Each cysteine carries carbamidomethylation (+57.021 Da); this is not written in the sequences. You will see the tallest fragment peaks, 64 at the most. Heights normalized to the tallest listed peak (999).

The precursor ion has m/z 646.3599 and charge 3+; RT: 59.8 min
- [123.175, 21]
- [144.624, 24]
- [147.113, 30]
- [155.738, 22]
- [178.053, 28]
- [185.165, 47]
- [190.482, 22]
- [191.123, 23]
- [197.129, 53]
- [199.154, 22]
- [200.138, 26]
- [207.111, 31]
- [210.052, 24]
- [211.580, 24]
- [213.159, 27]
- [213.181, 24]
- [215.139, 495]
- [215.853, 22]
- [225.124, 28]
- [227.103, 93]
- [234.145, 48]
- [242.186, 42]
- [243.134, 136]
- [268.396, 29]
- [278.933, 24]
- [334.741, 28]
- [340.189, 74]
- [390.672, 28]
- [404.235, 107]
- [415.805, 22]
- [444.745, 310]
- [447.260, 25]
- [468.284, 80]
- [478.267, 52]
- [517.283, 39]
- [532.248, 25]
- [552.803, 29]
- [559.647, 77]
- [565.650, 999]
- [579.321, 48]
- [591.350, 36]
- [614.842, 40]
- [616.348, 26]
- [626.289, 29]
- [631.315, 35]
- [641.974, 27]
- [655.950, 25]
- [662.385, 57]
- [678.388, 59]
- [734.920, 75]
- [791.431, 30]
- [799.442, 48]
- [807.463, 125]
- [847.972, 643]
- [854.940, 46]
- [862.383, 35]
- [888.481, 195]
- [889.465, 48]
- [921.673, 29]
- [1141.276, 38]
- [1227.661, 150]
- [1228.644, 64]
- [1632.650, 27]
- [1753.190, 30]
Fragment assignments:
- 147.113: y1
- 215.139: a2
- 225.124: b2-H2O
- 227.103: internal-PE
- 234.145: y2
- 242.186: internal-LK
- 243.134: b2
- 340.189: b3
- 404.235: b7 2+
- 444.745: y8 2+
- 468.284: internal-PELK
- 478.267: y4
- 565.650: y15 3+
- 591.350: y5
- 662.385: y6
- 678.388: y12 2+
- 734.920: y13 2+
- 791.431: y7
- 799.442: y14 2+
- 807.463: b7
- 847.972: y15 2+
- 888.481: y8
- 1227.661: y11
Sequences that fit:
#1 EIPELKPIEPEAIMISK [near certain]
Modified residues: none
Theoretical neutral mass: 1936.0591 Da
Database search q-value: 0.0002
Protein's organism: Schizosaccharomyces pombe
Measured neutral mass: 1936.058 Da

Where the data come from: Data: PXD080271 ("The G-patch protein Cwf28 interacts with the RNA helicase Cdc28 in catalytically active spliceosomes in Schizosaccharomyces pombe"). Source organism: Schizosaccharomyces pombe. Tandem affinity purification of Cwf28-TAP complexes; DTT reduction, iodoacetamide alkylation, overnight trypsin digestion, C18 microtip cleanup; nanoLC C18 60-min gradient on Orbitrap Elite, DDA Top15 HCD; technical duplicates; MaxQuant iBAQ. Sample conditions: strain: h- cwf28-TAP::KanMX4; genotype: Cwf28 C-terminally TAP-tagged; material: tandem affinity purification eluate from cells; treatment: bait: Cwf28-TAP; medium: YE + 5S, 32 °C; extract: tandem affinity purification, tryptic digest. The proteins were cleaved with trypsin. The peptide ions were fragmented by HCD; the mass spectrometer was LTQ Orbitrap Elite.